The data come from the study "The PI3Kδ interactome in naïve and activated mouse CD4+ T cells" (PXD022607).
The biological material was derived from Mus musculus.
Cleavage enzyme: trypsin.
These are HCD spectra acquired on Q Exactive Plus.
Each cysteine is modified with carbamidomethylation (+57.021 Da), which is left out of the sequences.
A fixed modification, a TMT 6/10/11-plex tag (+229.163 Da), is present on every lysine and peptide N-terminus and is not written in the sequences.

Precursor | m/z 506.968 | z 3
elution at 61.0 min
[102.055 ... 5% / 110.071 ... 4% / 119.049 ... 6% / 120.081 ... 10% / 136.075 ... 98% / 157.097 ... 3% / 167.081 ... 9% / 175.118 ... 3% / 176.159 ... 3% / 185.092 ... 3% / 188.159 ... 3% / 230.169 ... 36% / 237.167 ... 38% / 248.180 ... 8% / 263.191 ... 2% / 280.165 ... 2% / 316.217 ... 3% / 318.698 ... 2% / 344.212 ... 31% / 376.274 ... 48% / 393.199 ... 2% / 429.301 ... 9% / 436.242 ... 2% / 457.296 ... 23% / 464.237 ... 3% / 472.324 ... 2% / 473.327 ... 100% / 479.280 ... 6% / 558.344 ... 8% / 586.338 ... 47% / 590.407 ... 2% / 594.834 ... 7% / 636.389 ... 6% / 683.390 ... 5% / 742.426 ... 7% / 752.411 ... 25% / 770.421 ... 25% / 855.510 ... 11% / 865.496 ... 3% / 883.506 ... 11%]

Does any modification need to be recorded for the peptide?
None to report.

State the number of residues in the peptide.
9 residues long.

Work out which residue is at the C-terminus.
Lysine, written K.

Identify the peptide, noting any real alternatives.
* NIEPSLYPK 0.99

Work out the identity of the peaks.
102.06 [E immonium]; 136.08 [Y immonium]; 157.10 [int. PS-CO]; 167.08 [int. PS-H2O]; 185.09 [int. PS]; 230.17 [cleaved tag]; 237.17 [y2^2+]; 316.22 [a1]; 318.70 [y3^2+]; 344.21 [b1]; 376.27 [y1]; 429.30 [a2]; 457.30 [b2]; 473.33 [y2]; 558.34 [a3]; 586.34 [b3]; 636.39 [y3]; 683.39 [b4]; 742.43 [a5]; 752.41 [b5-H2O]; 770.42 [b5]; 855.51 [a6]; 865.50 [b6-H2O]; 883.51 [b6]

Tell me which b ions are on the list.
b1, b2, b3, b4, b5 and b6.

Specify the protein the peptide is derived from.
RNA polymerase II-associated protein 3 (Rpap3, Q9D706), residues 567 to 575.

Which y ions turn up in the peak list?
y1, y2 and y3.

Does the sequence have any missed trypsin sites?
Zero missed sites.